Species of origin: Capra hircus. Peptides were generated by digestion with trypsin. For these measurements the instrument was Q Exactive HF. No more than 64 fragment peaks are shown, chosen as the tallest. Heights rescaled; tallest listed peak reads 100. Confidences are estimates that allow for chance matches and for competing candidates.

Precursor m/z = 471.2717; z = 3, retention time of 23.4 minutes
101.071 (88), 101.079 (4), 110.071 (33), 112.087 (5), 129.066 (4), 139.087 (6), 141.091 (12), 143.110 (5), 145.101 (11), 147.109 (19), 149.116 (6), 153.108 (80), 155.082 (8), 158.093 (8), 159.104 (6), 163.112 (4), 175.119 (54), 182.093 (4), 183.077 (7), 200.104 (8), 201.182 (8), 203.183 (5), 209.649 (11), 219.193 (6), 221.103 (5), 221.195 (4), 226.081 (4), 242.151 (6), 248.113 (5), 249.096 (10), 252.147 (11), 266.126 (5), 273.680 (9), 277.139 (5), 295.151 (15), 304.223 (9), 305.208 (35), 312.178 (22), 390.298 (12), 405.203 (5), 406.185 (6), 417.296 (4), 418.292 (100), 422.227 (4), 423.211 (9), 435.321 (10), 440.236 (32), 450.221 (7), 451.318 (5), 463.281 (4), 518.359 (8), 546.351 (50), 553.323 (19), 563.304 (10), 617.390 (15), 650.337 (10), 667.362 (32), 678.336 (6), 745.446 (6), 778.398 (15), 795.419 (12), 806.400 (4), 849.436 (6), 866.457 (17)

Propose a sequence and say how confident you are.
[iTRAQ8plex]-LQAQNIQHR
ID confidence: 99%

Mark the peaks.
101.071 is Q immonium; 110.071 is H immonium; 112.087 is R-NH3 immonium; 158.093 is y1-NH3; 175.119 is y1; 200.104 is QA internal; 242.151 is IQ internal; 266.126 is QH internal; 295.151 is y2-NH3; 312.178 is y2; 390.298 is a1; 418.292 is b1; 422.227 is y3-H2O; 423.211 is y3-NH3; 440.236 is y3; 518.359 is a2; 546.351 is b2; 553.323 is y4; 617.390 is b3; 650.337 is y5-NH3; 667.362 is y5; 745.446 is b4; 778.398 is y6-NH3; 795.419 is y6; 849.436 is y7-NH3; 866.457 is y7

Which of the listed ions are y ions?
y1, y2, y3, y4, y5, y6 and y7.